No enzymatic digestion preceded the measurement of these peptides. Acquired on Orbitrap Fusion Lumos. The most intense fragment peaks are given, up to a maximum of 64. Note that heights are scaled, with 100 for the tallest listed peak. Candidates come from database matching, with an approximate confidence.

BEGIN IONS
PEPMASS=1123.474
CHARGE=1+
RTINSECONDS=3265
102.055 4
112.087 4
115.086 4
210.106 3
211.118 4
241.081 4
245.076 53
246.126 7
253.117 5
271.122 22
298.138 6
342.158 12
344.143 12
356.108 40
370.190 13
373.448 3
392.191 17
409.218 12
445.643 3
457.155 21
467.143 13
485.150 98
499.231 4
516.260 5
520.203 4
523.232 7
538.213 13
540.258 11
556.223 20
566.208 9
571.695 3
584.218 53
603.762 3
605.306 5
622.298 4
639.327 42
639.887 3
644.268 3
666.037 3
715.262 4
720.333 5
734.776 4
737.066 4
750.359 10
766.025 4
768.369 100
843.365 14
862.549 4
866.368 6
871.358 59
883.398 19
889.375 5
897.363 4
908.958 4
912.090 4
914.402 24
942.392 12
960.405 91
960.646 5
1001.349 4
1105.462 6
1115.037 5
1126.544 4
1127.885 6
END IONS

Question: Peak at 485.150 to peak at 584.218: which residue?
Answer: Here the gap is 99.068, a match for valine (V) with its residue mass of 99.068.

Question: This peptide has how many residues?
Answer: 9 residues in total.

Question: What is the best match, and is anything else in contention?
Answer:
1. (pyro)-QEDEVMRAY (confidence 0.99)

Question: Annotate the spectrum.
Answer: 253.117 is y2 | 409.218 is y3 | 540.258 is y4 | 639.327 is y5 | 768.369 is y6 | 883.398 is y7 | 241.081 is b2 | 356.108 is b3 | 485.150 is b4 | 584.218 is b5 | 715.262 is b6 | 871.358 is b7 | 942.392 is b8 | 523.232 is y4-NH3 | 622.298 is y5-NH3 | 750.359 is y6-H2O | 866.368 is y7-NH3 | 467.143 is b4-H2O | 566.208 is b5-H2O | 457.155 is a4 | 556.223 is a5 | 843.365 is a7 | 914.402 is a8 | 1105.462 is precursor-H2O | 245.076 is internal ED | 344.143 is internal DEV | 516.260 is internal EVMR | 102.055 is imm(E) | 112.087 is imm(R-NH3)

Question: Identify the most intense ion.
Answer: You are looking at y6 at m/z 768.369, which corresponds to the last 6 residues (EVMRAY), charge 1+.

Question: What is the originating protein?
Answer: Actin-related protein 2/3 complex subunit 3 (ARPC3, O15145), residues 124 to 132.